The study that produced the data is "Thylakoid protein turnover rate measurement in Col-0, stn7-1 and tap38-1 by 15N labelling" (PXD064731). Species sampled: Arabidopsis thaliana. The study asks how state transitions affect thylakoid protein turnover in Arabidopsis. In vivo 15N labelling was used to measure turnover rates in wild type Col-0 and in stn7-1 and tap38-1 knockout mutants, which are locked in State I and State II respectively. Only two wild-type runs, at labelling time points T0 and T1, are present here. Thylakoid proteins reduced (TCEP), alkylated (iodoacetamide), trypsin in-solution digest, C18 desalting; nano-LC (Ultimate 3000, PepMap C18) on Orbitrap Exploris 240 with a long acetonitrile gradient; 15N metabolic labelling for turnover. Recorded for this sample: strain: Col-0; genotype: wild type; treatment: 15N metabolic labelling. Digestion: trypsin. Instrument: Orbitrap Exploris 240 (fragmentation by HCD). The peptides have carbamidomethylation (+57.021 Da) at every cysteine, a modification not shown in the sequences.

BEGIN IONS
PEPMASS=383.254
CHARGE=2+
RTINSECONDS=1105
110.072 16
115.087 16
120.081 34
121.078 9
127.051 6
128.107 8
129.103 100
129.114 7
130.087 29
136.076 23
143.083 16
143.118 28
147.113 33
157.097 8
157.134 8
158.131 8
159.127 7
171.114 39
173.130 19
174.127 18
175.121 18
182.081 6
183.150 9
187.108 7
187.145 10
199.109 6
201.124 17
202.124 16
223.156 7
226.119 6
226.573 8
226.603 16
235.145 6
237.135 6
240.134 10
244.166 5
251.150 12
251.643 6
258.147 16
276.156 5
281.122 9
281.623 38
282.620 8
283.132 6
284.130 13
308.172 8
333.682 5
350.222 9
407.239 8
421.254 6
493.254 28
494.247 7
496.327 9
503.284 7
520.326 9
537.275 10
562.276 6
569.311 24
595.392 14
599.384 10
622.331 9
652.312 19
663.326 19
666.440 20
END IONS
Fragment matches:
  129.10 y1-H2O
  171.11 b2
  147.11 y1
  130.09 y1-NH3
  143.12 a2
  666.44 y6
  110.07 imm(H)
  595.39 y5
  350.22 int. VHI
  520.33 b5
  496.33 y4
  308.17 int. AVH
  407.24 b4
  421.25 int. AVHI
Possible peptides:
* VAVHIVK (prob. 99%)
Formula: C36H64N10O8; Theoretical neutral mass: 764.4909 Da; Matched intensity: 36%; Cleavages seen: 6 of 6; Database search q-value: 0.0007; Precursor neutral mass: 764.493 Da